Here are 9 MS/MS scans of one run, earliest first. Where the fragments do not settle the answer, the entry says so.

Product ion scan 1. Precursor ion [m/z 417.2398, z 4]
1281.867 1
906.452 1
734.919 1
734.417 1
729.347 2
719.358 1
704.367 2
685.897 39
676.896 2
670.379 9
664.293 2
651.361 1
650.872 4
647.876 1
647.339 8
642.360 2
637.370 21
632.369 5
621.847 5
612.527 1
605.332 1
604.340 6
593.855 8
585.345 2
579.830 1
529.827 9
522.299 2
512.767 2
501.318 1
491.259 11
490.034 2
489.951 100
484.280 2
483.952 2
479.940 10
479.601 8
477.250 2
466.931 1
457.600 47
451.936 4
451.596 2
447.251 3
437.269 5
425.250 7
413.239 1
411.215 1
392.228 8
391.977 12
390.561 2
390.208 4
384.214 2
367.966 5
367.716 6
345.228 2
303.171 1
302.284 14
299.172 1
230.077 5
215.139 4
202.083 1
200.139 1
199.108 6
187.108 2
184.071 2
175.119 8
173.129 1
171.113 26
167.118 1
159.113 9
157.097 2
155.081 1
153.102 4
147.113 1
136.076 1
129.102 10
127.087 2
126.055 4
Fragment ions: a2 171.113; y1 175.119; b2 199.108; y14++++ 367.716; y14++++ isotope 367.966; y15++++ 391.977; y15++++ isotope 392.228; y12+++ 425.250; y8++ 437.269; y13+++ 457.600; y14+++ 489.951; y9++ 501.318; y15+++ 522.299; y10++ 529.827; y11-NH3++ 585.345; y11++ 593.855; y6 632.369; y12++ 637.370; y13-H2O++ 676.896; y13++ 685.897; y14++ 734.417; y14++ isotope 734.919
Candidates:
  TPPPSQGKGR[Dimethyl]GLSLSR: favoured, 80%
  TPPPSQGK[Dimethyl]GRGLSLSR: outside chance, 5%
Positional isomers that this scan does not fully resolve.
Species: Homo sapiens

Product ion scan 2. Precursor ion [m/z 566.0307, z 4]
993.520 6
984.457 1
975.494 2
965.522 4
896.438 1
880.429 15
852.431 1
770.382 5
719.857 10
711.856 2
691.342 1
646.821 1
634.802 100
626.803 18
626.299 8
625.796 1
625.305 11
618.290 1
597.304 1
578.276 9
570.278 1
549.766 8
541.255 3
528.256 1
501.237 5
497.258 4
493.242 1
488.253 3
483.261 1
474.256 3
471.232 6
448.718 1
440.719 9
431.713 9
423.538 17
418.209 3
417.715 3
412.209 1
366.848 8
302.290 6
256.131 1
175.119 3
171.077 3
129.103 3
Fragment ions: internal P[Oxidation]G 171.077; y1 175.119; internal GPT 256.131; y11+++ 366.848; b9++ 412.209; y13+++ 423.538; b10-H2O++ 431.713; b10++ 440.719; b5 471.232; b11-H2O++ 488.253; b11++ 497.258; y10++ 501.237; y6-H2O 528.256; y11-NH3++ 541.255; y11++ 549.766; y12++ 578.276; b7 625.305; y13-H2O++ 625.796; y13-NH3++ 626.299; y13++ 634.802; y14++ 691.342; y15++ 719.857; y16++ 770.382; a10 852.431; b10 880.429; a11 965.522; b11-H2O 975.494; y10-NH3 984.457; b11 993.520
Candidates:
  GARGEPGPTGLP[Oxidation]GPP[Oxidation]GERGGP[Oxidation]GSR: uncertain, 40%

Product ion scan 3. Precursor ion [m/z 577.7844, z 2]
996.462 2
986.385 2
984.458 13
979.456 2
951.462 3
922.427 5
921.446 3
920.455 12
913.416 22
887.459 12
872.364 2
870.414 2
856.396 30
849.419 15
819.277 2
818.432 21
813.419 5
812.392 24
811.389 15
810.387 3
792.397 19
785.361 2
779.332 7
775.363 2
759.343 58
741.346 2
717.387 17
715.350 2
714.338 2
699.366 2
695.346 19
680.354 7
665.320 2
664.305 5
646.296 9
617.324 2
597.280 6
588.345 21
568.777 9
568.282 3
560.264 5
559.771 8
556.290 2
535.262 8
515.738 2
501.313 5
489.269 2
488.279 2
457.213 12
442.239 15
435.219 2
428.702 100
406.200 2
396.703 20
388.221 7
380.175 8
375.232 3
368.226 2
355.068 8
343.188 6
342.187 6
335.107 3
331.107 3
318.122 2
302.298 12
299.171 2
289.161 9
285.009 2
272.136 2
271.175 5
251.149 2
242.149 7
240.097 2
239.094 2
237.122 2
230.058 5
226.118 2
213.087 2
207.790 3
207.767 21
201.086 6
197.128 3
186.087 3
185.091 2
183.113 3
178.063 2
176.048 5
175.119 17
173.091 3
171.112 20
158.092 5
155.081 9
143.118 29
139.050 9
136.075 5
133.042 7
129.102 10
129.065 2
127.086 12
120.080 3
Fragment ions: internal GP-CO 127.086; internal AG 129.065; a2 143.118; internal GP 155.081; y1-NH3 158.092; b2 171.112; y1 175.119; internal AGP 226.118; b3 242.149; a4 271.175; b4 299.171; y7++ 380.175; y8-CH4SO++ 396.703; y8++ 428.702; y4 442.239; y9++ 457.213; prec-H2O++ 568.777; y6 646.296; y7-CH4SO 695.346; y7 759.343; y8-CH4SO 792.397; y9-CH4SO 849.419; y8 856.396; y9 913.416; y10-CH4SO 920.455; y10 984.458
Candidates:
  GLAGPP[Oxidation]GM[Oxidation]P[Oxidation]GPR: favoured, 70%

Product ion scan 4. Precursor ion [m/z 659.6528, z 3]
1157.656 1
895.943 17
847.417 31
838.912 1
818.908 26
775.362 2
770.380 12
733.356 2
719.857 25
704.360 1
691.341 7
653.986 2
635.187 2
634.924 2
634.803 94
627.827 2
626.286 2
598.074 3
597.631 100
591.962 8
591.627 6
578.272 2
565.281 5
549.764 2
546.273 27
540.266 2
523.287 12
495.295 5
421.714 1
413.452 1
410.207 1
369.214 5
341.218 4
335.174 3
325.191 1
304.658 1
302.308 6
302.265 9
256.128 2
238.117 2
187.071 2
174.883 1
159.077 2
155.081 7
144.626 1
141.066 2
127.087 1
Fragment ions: internal PG-CO 127.087; internal PG 155.081; a2 159.077; b2 187.071; a3 256.128; internal PTGL 369.214; internal PGPTG 410.207; internal PGPTGL 523.287; y11++ 549.764; y18+++ 565.281; y19+++ 597.631; y13-NH3++ 626.286; y13++ 634.803; y14++ 691.341; y15++ 719.857; y16++ 770.380; y17++ 818.908; y18-NH3++ 838.912; y18++ 847.417; y19++ 895.943
Candidates:
  GEPGPTGLP[Oxidation]GPP[Oxidation]GERGGP[Oxidation]GSR: favoured, 70%

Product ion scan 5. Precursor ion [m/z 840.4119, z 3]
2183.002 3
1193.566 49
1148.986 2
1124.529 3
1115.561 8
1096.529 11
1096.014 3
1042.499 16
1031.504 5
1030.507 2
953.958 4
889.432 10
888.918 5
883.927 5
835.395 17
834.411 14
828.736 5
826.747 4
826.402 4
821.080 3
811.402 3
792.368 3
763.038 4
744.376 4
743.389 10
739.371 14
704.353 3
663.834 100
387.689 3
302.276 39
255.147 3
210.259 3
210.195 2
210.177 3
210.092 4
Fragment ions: y2-NH3 255.147; y13++ 663.834; b17++ 739.371; y7 743.389; prec-H2O+++ 834.411; y18++ 883.927; b20++ 888.918; b23++ 1030.507; y21-NH3++ 1031.504; y10 1042.499; b24++ 1096.014; y23-NH3++ 1115.561; b25++ 1124.529; b14 1193.566
Candidates:
  GASGPAGVRGPNGDAGRP[Oxidation]GEP[Oxidation]GLMGPR: outside chance, 35%

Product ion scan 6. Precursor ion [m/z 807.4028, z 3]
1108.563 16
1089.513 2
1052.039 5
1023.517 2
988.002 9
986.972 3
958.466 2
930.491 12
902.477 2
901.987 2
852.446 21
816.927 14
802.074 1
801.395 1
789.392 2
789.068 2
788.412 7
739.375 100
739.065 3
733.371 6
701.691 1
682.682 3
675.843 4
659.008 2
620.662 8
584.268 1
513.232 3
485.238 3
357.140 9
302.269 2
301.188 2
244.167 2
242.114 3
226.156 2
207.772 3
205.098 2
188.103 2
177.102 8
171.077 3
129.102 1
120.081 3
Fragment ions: immonium F 120.081; y1-H2O 129.102; a2 177.102; b2 205.098; y2-H2O 226.156; internal P[Oxidation]GA 242.114; y2 244.167; y3 301.188; internal P[Oxidation]GAD 357.140; internal P[Oxidation]GADGV 513.232; y15++ 675.843; y24+++ 701.691; y25+++ 739.375; y17++ 788.412; prec-H2O+++ 801.395; y18++ 816.927; y19++ 852.446; y20++ 901.987; y21++ 930.491; y22++ 988.002; y23++ 1023.517; y24++ 1052.039; y25++ 1108.563
Candidates:
  GFP[Oxidation]GADGVAGPKGPAGERGSP[Oxidation]GPAGPK: outside chance, 35%

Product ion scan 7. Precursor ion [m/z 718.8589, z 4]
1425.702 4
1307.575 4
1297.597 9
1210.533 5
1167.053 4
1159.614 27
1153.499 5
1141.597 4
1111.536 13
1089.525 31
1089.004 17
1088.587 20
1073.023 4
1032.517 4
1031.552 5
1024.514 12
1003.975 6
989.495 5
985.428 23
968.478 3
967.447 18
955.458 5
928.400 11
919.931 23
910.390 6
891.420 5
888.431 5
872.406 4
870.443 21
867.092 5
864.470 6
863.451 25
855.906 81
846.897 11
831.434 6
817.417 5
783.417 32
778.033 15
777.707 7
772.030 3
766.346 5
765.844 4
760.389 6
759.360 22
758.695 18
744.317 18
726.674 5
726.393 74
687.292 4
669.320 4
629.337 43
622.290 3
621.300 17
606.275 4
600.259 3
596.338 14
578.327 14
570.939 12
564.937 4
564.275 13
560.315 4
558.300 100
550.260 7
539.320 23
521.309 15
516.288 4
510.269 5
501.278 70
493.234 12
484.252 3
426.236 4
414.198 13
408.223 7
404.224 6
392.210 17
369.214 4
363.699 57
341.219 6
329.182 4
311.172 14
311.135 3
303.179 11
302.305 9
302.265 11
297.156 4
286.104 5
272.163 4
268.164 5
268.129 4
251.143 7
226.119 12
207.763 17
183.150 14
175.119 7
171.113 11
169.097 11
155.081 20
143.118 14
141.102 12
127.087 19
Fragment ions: no assignments
Candidates: no confident match

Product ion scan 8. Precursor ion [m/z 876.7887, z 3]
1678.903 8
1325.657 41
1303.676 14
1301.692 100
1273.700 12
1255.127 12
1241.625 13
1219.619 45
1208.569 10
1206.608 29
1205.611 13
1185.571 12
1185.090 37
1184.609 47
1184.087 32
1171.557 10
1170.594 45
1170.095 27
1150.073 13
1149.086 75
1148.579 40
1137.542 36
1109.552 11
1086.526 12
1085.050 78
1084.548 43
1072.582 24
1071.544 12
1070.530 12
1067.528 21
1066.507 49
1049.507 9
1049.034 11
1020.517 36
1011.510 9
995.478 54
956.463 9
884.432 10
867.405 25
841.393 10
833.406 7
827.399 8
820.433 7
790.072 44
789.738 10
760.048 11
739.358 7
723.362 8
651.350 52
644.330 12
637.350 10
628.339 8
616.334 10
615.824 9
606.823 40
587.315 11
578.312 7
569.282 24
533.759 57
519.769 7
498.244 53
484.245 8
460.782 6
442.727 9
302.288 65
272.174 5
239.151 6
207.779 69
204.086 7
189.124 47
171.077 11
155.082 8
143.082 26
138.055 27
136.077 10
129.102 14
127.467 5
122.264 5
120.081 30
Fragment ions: immonium F 120.081; y2 189.124; b2-NH3 239.151; b11-H2O++ 578.312; y7 587.315; b12-H2O++ 606.823; b12++ 615.824; b13++ 651.350; y18-H2O++ 833.406; b20-H2O++ 1011.510; b20++ 1020.517; b21++ 1049.034; b10 1072.582; b22++ 1084.548; b22++ isotope 1085.050; b23++ 1148.579; b23++ isotope 1149.086; b24++ 1184.087; b25++ 1219.619; b26++ 1255.127; b13 1301.692; y14 1325.657
Candidates:
  VRLPSVGFSETGAPGPARMEGAQAAAV with an M+2 precursor: probable, 90%
Monoisotopic mass: 2625.3333 Da
Bond coverage: 10 of 26
Species: Homo sapiens
Stretches of unproven order: V1-E10, T11-G12, P14-E20

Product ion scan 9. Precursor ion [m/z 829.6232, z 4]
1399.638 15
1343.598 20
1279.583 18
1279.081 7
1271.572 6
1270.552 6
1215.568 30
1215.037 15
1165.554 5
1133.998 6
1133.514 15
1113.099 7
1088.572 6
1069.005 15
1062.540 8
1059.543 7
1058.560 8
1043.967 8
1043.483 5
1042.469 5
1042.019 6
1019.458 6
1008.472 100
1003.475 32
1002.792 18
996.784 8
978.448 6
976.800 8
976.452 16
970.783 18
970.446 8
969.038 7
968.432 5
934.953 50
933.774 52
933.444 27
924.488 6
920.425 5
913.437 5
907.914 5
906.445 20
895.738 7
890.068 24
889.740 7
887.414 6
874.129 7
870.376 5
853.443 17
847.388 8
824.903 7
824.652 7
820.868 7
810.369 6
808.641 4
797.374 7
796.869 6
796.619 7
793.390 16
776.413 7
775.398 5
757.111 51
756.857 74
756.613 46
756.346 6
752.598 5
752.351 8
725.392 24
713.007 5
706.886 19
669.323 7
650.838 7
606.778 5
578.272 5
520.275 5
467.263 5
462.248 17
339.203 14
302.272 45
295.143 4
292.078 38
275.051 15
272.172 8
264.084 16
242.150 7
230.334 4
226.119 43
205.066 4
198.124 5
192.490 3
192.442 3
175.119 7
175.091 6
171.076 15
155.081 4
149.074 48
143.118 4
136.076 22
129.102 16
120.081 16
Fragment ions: immonium F 120.081; immonium Y 136.076; y1 175.119; a2 264.084; b2 292.078; internal PQL 339.203; y4 462.248; y18+++ 669.323; y19+++ 713.007; y26++++ 756.857; y26++++ isotope 757.111; y14++ 793.390; y21+++ 810.369; y16++ 906.445; y24+++ 933.774; y17++ 934.953; y25+++ 976.452; y18++ 1003.475; y19++ 1069.005; y20++ 1133.514; y21++ 1215.037; y22-NH3++ 1270.552; y22++ 1279.081; y22++ isotope 1279.583; y23++ 1343.598
Candidates:
  MC[Carbamidomethyl]PQLQ[Deamidated]QYEMHGPEGLRVGFYESDVMGR: uncertain, 45%
  MC[Carbamidomethyl]PQLQQ[Deamidated]YEMHGPEGLRVGFYESDVMGR: outside chance, 35%
  MC[Carbamidomethyl]PQ[Deamidated]LQQYEMHGPEGLRVGFYESDVMGR: outside chance, 15%
  MC[Carbamidomethyl]PQLQQYEMHGPEGLRVGFYESDVMGR with an M+1 precursor: outside chance, 5%
Species: Homo sapiens

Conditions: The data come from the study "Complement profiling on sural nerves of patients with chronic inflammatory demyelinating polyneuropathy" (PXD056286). Sample species: Homo sapiens. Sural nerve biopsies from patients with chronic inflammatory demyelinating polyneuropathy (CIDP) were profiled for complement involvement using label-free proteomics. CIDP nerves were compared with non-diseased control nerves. The protein sample was treated with trypsin for digestion. Acquired on Q Exactive HF with HCD.